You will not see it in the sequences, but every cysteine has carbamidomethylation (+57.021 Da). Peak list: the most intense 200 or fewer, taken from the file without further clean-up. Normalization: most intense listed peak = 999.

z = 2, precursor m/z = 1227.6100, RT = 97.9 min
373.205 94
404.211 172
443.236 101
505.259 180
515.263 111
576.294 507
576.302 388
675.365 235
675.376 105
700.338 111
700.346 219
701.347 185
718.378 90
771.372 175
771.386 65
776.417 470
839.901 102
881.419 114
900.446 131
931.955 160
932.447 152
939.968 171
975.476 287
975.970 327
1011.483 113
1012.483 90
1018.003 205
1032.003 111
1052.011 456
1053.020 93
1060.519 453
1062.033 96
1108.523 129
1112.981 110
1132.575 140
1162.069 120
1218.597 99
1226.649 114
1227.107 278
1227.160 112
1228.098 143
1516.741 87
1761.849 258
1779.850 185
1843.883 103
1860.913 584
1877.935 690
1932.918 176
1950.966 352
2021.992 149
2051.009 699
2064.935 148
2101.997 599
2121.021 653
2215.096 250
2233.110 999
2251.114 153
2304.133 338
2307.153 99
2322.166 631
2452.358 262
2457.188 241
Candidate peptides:
* AVSAWNAAQNNQFIYTVATSLAN | good
PTMs: none
Elemental formula: C109H164N30O35
Mass error: +3.2 ppm
Share of listed intensity explained: 45%
Source protein: Uncharacterized protein (A0A6M4B9K2)
Termini: one end was not made by the enzyme
Order not fixed by the main ion series: A1-W5, N6-A7, Q9-Y15, S20-L21
Ions assigned:
- 2233.110: b21-H2O
- 2051.009: b19
- 2121.021: b20-NH3
- 2322.166: b22
- 1860.913: b17-H2O
- 776.417: y8
- 576.302: y6
- 2304.133: b22-H2O
- 1761.849: b16-H2O
- 675.365: y7
- 1779.850: b16
- 505.259: y5
- 1932.918: b18-NH3
- 771.372: b8
- 404.211: y4
- 2251.114: b21
- 881.419: b9-H2O
- 515.263: b5
- 700.338: b7
- 1218.597: p-H2O++
- 373.205: int(TVAT)

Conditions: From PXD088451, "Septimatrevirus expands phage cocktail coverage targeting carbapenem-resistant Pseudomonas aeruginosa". Proteins extracted in SDT buffer at 95°C, FASP digestion with trypsin, peptides extracted with formic acid/acetonitrile into PEG-preloaded vials; nanoLC (RSLC, 2-column, 108 min) DDA on timsTOF HT. Enzymatic digestion was performed using trypsin. Instrument: timsTOF HT.